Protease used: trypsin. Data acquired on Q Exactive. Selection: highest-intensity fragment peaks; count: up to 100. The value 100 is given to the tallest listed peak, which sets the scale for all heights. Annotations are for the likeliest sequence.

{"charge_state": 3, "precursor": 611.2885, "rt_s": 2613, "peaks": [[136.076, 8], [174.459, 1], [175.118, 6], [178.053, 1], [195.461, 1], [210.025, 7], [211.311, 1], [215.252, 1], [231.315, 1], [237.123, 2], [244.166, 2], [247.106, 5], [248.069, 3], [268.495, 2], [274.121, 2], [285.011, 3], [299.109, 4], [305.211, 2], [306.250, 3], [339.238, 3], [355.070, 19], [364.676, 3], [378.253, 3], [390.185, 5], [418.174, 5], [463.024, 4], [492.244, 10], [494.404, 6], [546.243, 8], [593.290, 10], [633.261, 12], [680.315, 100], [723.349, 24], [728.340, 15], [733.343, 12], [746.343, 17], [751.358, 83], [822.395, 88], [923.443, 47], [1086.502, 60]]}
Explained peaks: 175.118: y1 +R; 492.244: y4 +TTD; 593.290: y5 +T; 680.315: y6 +S; 751.358: y7 +A; 822.395: y8 +A; 923.443: y9 +T; 1086.502: y10 +Y; 248.069: b2 +C(cam)S; 418.174: b4 +GI; 546.243: b5 +Q; 633.261: b6 +S; 746.343: b7 +L; 733.343: y7-H2O; 728.340: b7-H2O; 136.076: Imm-Y
Best hit: C(cam)SGIQSLYTAASTTTDR
ID confidence: high
Mods: carbamidomethylation on C1
Chemical formula: C74H122N22O30S
Monoisotopic mass: 1830.8418 Da
Intensity explained: 82%
Backbone bonds with an ion: 12 of 16
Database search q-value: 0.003
Measured neutral mass: 1830.844 Da